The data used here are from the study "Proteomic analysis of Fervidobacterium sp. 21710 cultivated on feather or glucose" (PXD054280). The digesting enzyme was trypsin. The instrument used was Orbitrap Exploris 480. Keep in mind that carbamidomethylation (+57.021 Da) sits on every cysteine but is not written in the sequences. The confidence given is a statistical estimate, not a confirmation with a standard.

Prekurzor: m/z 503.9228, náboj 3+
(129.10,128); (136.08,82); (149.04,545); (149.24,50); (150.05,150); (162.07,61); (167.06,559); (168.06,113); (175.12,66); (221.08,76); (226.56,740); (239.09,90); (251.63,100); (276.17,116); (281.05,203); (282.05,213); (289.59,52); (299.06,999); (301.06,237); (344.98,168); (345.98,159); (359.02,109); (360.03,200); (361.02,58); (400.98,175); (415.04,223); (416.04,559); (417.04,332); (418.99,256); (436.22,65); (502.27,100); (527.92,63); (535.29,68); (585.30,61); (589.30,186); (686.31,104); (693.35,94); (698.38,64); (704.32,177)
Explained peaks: 175.12 (y1 +R); 276.17 (y2 +T); 502.27 (y4 +PE); 251.63 (y4++); 589.30 (y5 +S); 704.32 (y6 +D); 436.22 (b4); 535.29 (b5 +V); 693.35 (b7 +SA); 686.31 (y6-H2O); 136.08 (imm Y)
Proposed sequence: SGKYVSAIDSPETR
Estimated confidence: 90%
Mods: none; Matched intensity: 15%; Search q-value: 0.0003; Stretches of unproven order: S1-Y4, S6-A7, P11-E12